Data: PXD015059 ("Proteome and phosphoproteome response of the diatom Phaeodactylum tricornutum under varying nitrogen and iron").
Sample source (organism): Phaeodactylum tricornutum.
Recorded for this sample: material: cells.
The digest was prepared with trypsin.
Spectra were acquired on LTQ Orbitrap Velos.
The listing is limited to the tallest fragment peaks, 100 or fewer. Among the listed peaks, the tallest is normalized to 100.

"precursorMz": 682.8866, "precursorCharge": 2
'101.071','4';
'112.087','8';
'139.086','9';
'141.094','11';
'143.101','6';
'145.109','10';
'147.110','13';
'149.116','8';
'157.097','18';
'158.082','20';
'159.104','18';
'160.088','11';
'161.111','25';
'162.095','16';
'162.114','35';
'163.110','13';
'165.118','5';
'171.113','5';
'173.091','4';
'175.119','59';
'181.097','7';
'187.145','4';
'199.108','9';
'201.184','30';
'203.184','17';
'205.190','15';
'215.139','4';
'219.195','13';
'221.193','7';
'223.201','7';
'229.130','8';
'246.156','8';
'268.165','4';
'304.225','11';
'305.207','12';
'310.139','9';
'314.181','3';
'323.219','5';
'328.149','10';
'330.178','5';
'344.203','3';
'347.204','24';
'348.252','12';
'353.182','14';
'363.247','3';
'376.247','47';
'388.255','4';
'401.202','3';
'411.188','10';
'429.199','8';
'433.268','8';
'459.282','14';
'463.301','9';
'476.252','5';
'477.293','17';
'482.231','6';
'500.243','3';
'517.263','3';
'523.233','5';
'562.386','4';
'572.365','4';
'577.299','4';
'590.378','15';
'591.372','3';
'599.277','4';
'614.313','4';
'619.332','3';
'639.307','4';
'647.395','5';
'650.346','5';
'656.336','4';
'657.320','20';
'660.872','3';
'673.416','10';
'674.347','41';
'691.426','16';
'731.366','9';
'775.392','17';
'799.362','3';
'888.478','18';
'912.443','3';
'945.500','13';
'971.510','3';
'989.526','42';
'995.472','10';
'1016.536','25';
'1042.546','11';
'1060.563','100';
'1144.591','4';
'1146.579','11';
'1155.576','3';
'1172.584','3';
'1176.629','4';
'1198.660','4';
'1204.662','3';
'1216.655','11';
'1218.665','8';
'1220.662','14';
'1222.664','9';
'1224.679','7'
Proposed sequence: (itraq8)-ATLTPTETAR - confident, 99%
Mods: an iTRAQ 8-plex tag on the N-terminus | Chemical formula: C51[13C]7H101N16[15N]O20 | Calculated mass: 1363.7614 Da | Precursor mass error: -2.0 ppm | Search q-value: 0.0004 | From protein: Farnesyl diphosphate synthase (PTTT1_LOCUS30652, A0A8J9T6G4) | Location: 37-46 | Protein's organism: Phaeodactylum tricornutum | Residues whose order the peaks leave open: none
Assigned peaks: Imm-R-NH3 112.09 | y1 175.12 | y2-NH3 229.13 | y2 246.16 | int. PTE-H2O 310.14 | int. PTE 328.15 | y3-NH3 330.18 | y3 347.20 | a1 348.25 | b1 376.25 | int. TPTE 429.20 | b2-H2O 459.28 | y4 476.25 | b2 477.29 | a3 562.39 | b3-H2O 572.37 | y5 577.30 | b3 590.38 | y6-H2O 656.34 | y6-NH3 657.32 | b4-H2O 673.42 | y6 674.35 | b4 691.43 | y7 775.39 | y8 888.48 | y9-H2O 971.51 | y9 989.53